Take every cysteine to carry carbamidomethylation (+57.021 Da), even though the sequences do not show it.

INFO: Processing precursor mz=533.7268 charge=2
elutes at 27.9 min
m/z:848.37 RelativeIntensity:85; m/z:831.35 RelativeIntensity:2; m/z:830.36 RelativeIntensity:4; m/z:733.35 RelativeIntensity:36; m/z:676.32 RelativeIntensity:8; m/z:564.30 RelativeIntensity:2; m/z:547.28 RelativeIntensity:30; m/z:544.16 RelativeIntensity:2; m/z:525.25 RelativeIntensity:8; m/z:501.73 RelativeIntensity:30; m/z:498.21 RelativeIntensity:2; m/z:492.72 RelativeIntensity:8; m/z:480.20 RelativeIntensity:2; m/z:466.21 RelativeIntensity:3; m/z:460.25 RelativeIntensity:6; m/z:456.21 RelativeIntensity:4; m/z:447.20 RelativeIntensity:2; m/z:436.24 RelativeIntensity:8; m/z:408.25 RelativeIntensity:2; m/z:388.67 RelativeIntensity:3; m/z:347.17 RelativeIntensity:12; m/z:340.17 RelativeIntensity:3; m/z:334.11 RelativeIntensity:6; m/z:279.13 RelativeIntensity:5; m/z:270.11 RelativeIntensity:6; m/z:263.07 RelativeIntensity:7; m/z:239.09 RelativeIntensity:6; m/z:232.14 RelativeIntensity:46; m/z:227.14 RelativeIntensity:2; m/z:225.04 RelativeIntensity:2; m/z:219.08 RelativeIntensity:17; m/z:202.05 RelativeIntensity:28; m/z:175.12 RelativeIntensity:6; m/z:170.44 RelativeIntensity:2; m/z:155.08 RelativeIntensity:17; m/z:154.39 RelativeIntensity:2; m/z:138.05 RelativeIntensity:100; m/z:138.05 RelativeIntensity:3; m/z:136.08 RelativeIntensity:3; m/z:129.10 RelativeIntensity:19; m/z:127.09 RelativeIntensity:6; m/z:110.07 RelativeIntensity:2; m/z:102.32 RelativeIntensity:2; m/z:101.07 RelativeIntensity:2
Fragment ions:
| m/z | ion |
|---|---|
| 733.35 | y7 |
| 547.28 | y5 |
| 501.73 | p-CH4SO 2+ |
| 347.17 | y3 |
| 676.32 | y6 |
| 270.11 | b3-CH4SO |
| 334.11 | b3 |
| 175.12 | y1 |
Best candidate: M(ox)EGGEVTGDR
Certainty: very high
Mods: oxidation on M1
Matched intensity: 24%
Backbone bonds with an ion: 5 of 9
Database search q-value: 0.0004
Protein: Ribosomal RNA processing protein 36 homolog (Rrp36, Q3UFY0)
Residues: 19-28
Species: Mus musculus
Measured neutral mass: 1065.439 Da

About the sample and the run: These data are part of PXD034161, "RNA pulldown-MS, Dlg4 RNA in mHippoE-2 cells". Organism(s): Mus musculus. Recorded for this sample: strain: mHippoE-2; material: hippocampal cell line lysate; extract: RNA pulldown, streptavidin-agarose, biotin elution. The peptides come from proteins digested with trypsin. Acquisition was done on Q Exactive HF.